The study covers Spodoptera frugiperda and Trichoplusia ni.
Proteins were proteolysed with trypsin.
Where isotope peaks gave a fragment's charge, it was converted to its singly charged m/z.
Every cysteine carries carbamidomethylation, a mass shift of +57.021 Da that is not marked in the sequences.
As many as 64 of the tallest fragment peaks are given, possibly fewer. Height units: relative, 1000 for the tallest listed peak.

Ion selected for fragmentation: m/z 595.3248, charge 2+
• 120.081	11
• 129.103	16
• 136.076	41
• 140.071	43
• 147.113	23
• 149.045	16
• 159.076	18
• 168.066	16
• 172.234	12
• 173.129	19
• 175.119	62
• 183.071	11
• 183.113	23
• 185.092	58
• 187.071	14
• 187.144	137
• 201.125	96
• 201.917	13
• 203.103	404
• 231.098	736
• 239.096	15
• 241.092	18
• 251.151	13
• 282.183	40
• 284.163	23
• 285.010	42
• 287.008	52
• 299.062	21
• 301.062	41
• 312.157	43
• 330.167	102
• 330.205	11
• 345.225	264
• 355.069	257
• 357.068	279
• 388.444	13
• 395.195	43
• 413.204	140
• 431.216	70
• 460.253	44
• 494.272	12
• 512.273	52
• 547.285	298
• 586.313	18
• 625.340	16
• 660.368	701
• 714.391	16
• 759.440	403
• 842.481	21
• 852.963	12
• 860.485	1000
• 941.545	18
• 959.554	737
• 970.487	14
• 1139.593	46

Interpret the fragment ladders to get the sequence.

The precursor m/z of 595.3248 at charge 2+ translates to a neutral mass of 1188.635 Da.

Starting from water plus a proton (19.018), the y series reads from the C-terminus:
y1 175.119: +156.101 = R
y3 345.225: +170.106 = a gap, perhaps A + V, or G + L/I
y4 460.253: +115.028 = a mass that would fit D
y5 547.285: +87.032 = S
y6 660.368: +113.083 = L/I
y7 759.440: +99.072 = V
y8 860.485: +101.045 = T
y9 959.554: +99.069 = V
Difference between MH+ and the last y ion: 230.09 = a gap, perhaps E + T

Start at 1.007 (a proton) and follow the b series from the N-terminus:
b2 231.098: +230.091 = a gap, perhaps E + T, or M + V
b3 330.167: +99.069 = V
b4 431.216: +101.049 = T

From these steps alone: [230.091 Da]VTVLS[115.028 Da][170.106 Da]R. Mass does not tell L from I, so L stands for either.

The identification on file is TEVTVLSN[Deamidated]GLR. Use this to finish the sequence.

The gap of 230.091 is TE, calculated 230.090.
The gap of 115.028 is N[Deamidated], calculated 115.027.
The gap of 170.106 is GL, calculated 170.106.
Whole peptide: calculated 1188.635 Da, measured 1188.635.

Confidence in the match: confident
Fragment assignments:
| m/z | ion |
|---|---|
| 173.129 | int VT-CO |
| 175.119 | y1 |
| 183.113 | int VT-H2O |
| 201.125 | int VT |
| 203.103 | a2 |
| 231.098 | b2 |
| 312.157 | b3-H2O |
| 330.167 | b3 |
| 345.225 | y3 |
| 413.204 | b4-H2O |
| 431.216 | b4 |
| 460.253 | y4 |
| 512.273 | b5-H2O |
| 547.285 | y5 |
| 660.368 | y6 |
| 759.440 | y7 |
| 842.481 | y8-H2O |
| 860.485 | y8 |
| 941.545 | y9-H2O |
| 959.554 | y9 |